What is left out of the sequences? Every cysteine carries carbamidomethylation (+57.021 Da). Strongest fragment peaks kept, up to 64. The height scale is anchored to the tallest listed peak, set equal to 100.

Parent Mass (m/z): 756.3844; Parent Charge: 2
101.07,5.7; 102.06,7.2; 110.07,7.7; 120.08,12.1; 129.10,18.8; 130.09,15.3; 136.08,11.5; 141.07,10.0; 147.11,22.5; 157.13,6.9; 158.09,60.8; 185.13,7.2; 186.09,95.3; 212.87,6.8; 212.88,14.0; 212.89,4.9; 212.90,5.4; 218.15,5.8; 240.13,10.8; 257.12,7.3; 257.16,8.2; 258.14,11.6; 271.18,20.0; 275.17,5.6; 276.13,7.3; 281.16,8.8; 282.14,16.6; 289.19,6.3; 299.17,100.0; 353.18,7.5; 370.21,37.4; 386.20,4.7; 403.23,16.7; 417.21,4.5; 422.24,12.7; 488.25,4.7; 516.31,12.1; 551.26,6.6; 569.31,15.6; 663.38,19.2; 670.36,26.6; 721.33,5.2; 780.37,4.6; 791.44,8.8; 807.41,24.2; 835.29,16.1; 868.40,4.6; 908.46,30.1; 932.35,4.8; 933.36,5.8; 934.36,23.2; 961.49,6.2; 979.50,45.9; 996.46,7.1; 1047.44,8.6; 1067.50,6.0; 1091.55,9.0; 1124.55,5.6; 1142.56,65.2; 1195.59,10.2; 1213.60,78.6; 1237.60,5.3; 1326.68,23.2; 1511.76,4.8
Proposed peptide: NALAYATHTFFQK [99%]
PTMs: none | Calculated mass: 1510.7569 Da | Error: -1.7 ppm | Matched intensity: 77% | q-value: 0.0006
Labelled peaks: 101.07 (Q immonium); 110.07 (H immonium); 120.08 (F immonium); 129.10 (y1-18); 130.09 (y1-17); 136.08 (Y immonium); 147.11 (y1); 157.13 (int. AL-28); 158.09 (a2); 185.13 (int. AL); 186.09 (b2); 257.16 (y2-18); 258.14 (y2-17); 271.18 (a3); 275.17 (y2); 276.13 (int. FQ); 281.16 (b3-18); 282.14 (b3-17); 299.17 (b3); 353.18 (b4-17); 370.21 (b4); 422.24 (y3); 569.31 (y4); 670.36 (y5); 807.41 (y6); 908.46 (y7); 961.49 (y8-18); 979.50 (y8); 1124.55 (y9-18); 1142.56 (y9); 1195.59 (y10-18); 1213.60 (y10); 1237.60 (b11); 1326.68 (y11); 1511.76 (p)

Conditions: The sample derives from Nicotiana benthamiana. Sample details: material: leaf; extract: streptavidin-enriched biotinylated proteins; treatment: biotin labelling; method: Q Exactive HF, top7; pooled peak list. Digestion enzyme: trypsin. Where isotope peaks gave a fragment's charge, it was converted to its singly charged m/z.